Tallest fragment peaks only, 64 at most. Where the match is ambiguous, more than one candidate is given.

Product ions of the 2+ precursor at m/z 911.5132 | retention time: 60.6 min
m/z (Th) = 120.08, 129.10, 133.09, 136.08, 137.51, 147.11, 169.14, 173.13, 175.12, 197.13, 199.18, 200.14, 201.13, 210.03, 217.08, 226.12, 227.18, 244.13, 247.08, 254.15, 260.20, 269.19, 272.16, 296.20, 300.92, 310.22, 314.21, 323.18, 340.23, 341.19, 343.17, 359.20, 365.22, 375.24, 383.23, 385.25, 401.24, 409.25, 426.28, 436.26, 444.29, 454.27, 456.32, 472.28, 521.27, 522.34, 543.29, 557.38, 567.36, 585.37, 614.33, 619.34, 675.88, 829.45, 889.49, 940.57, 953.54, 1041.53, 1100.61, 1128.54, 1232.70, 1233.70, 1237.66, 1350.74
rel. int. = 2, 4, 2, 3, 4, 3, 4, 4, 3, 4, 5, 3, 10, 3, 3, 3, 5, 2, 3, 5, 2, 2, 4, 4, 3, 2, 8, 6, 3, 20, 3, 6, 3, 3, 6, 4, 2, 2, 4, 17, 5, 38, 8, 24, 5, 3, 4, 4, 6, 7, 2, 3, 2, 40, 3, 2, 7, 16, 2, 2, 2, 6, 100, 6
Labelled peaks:
| m/z | ion |
|---|---|
| 175.12 | y1 |
| 375.24 | y3 |
| 829.45 | y7 |
| 1041.53 | y9 |
| 521.27 | y9^2 |
| 1237.66 | y11 |
| 619.34 | y11^2 |
| 1350.74 | y12 |
| 675.88 | y12^2 |
| 201.13 | b2 |
| 314.21 | b3 |
| 401.24 | b4 |
| 472.28 | b5 |
| 585.37 | b6 |
| 296.20 | b3-18 |
| 383.23 | b4-18 |
| 454.27 | b5-18 |
| 567.36 | b6-18 |
| 173.13 | a2 |
| 444.29 | a5 |
| 557.38 | a6 |
| 169.14 | int. PV-28 |
| 197.13 | int. PV |
| 199.18 | int. LL-28 |
| 217.08 | int. ES |
| 227.18 | int. LL |
| 254.15 | int. LSA-18 |
| 272.16 | int. LSA |
| 310.22 | int. IPV |
| 385.25 | int. LLSA |
Top candidate: SLLSAIPVPDPEVESLR
Probability correct: 99%
Modified residues: none
Formula: C81H136N20O27
Share of listed intensity explained: 69%
Cleavages seen: 9 of 16
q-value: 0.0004
Stretches of unproven order: S1-L2, P7-V8, P9-D10, P11-E14, S15-L16

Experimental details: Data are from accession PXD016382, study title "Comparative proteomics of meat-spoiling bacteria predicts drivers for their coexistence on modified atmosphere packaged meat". Experimental condition: material: bacterial cells; medium: meat simulation medium; time: exponential growth phase. Digestion: trypsin. Note that the data were acquired on Q Exactive HF-X with HCD fragmentation.